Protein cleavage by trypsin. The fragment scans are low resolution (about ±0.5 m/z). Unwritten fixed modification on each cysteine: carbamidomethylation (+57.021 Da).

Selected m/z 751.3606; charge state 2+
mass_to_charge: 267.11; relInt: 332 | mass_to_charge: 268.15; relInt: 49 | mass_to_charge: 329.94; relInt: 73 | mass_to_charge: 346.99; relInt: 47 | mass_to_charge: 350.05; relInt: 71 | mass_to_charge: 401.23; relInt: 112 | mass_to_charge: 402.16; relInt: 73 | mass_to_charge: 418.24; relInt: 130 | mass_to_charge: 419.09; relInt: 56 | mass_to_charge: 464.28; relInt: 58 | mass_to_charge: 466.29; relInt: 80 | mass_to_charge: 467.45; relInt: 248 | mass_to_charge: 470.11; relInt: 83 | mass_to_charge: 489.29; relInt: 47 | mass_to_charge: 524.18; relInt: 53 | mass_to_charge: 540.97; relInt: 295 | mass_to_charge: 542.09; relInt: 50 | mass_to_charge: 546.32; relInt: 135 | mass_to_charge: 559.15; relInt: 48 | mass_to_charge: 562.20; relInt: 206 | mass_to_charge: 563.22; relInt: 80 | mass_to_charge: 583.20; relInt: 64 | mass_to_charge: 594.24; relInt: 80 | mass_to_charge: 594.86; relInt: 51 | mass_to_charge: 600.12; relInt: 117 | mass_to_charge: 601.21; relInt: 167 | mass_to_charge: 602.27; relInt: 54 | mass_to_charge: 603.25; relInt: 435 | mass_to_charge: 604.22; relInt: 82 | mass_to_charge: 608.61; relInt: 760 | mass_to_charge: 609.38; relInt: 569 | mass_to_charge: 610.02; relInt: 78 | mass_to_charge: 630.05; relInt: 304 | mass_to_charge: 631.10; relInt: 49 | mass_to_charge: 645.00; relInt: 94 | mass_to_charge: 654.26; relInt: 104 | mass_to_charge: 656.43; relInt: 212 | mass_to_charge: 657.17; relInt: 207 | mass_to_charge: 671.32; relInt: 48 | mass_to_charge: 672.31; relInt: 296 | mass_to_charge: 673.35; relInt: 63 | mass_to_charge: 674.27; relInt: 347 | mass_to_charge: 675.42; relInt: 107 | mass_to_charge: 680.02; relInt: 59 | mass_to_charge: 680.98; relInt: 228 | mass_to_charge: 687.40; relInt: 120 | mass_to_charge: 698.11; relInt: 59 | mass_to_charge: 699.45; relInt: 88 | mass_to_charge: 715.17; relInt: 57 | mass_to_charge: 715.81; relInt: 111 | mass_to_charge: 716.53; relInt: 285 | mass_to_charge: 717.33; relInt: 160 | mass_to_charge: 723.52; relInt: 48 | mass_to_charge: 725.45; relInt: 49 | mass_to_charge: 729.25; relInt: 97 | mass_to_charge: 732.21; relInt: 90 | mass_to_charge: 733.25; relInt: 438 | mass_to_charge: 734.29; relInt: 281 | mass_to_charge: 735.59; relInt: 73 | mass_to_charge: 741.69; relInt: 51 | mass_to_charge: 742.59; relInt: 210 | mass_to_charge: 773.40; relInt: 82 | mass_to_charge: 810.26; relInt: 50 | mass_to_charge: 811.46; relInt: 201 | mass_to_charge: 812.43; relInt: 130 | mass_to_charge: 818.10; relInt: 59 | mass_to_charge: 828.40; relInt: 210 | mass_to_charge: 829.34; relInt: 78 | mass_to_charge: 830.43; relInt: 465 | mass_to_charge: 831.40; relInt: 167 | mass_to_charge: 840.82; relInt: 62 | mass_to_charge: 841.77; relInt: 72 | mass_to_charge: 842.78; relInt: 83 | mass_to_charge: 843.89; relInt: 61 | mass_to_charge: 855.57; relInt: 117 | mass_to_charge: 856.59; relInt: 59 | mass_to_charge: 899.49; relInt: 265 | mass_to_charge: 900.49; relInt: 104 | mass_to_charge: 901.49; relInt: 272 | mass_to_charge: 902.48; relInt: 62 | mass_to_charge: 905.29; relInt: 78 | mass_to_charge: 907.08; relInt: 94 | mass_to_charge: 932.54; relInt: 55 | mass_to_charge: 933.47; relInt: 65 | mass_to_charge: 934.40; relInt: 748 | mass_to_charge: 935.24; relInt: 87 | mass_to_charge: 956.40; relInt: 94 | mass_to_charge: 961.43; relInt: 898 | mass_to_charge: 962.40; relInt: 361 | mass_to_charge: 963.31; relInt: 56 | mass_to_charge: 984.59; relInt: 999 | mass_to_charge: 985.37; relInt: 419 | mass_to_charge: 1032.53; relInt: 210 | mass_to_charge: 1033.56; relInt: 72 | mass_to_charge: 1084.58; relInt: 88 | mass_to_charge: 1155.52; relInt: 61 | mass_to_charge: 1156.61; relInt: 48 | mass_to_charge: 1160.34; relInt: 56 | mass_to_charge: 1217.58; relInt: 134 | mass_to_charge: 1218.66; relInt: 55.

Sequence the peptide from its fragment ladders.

From precursor m/z 751.3606 and charge 2+, the neutral mass comes to 1500.707 Da.

y ions: C-terminus first, starting mass water plus a proton (19.018):
y 418.24: +399.22 = a gap, not read here
y 489.29: +71.05 = A
y 546.32: +57.03 = G
y 603.25: +56.93 = G
y 674.27: +71.02 = A
y 773.40: +99.13 = V
y 830.43: +57.03 = G
y 901.49: +71.06 = A
y 1032.53: +131.04 = M
y 1217.58: +185.05 = a gap (could be A + N, or G + K/Q, in either order)
What is left from the last y ion to MH+: 284.13 = a gap (could be F + H, or H + M(+15.99), or K/Q + R, in either order)

b ions: N-terminus first, starting mass one proton (1.007):
b 470.11: +469.10 = a gap, not read here
b 601.21: +131.10 = M
b 672.31: +71.10 = A
b 729.25: +56.94 = G
b 828.40: +99.15 = V
b 899.49: +71.09 = A
b 956.40: +56.91 = G
b 1084.58: +128.18 = a gap (could be K/Q, or A + G, in either order)
b 1155.52: +70.94 = A
Remainder from the last b ion to MH+ minus water: 328.18 = a gap, not read here

So far the sequence reads <284.13><185.05>MAGVAGGAA<328.18>, with masses in place of the unread parts.

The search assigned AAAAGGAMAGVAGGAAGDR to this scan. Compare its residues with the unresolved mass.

The gap of 284.13 is AAAA, calculated 284.148.
The gap of 185.05 is GGA, calculated 185.080.
The gap of 328.18 is GDR, calculated 328.150.
Calculated mass 1500.710 Da; observed 1500.707 Da.

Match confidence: 0.99
Explained peaks:
ion	m/z
y10	830.43
y7	603.25
y8	674.27
b4-H2O	267.11
b9	672.31
y11	901.49
b12	899.49
p-H2O++	742.59
b11	828.40
y12	1032.53
y10 iso1	831.40
b8	601.21
y6	546.32
y15	1217.58
y4	418.24
y18++	715.81
y8 iso1	675.42
b9-H2O	654.26
b12 iso1	900.49
b10	729.25
y16++	645.00
b13	956.40
b15	1084.58
b7	470.11
y7 iso1	604.22
y9	773.40
b11 iso1	829.34
y12 iso1	1033.56
b8-H2O	583.20
b9 iso1	673.35
y11 iso1	902.48
b16	1155.52
y15 iso1	1218.66
b8 iso1	602.27
b16 iso1	1156.61
y5	489.29